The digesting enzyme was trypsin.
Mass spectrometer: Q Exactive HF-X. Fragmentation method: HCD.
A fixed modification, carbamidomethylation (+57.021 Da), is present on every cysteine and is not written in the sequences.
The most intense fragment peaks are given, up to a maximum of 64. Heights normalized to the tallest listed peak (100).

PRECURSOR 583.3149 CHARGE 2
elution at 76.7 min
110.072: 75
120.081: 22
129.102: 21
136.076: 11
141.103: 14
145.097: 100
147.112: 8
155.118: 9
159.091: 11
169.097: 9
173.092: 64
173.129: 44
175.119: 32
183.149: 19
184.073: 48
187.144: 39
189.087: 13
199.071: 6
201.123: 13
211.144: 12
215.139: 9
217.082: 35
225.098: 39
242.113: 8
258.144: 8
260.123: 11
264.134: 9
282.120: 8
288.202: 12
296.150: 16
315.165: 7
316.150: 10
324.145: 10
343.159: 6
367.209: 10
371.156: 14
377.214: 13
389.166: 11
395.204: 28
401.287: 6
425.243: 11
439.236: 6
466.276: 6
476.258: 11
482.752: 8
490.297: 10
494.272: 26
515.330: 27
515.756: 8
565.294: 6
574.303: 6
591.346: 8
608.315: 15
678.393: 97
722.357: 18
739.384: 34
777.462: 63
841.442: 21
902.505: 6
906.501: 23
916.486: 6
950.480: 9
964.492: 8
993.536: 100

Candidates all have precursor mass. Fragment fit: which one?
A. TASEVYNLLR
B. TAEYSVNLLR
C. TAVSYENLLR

A, namely TASEVYNLLR. Ion types: b and y; matched: 11 for A, 6 for B and 6 for C.

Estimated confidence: near certain, 99%
Peak assignments:
mz,ion
136.08,immonium Y
145.10,a_2
173.09,b_2
175.12,y_1
189.09,SE-CO internal
199.07,SE-H2O internal
217.08,SE internal
242.11,b_3-H2O
260.12,b_3
288.20,y_2
316.15,SEV internal
371.16,b_4-H2O
389.17,b_4
401.29,y_3
515.33,y_4
574.30,parent-H2O++
678.39,y_5
777.46,y_6
906.50,y_7
993.54,y_8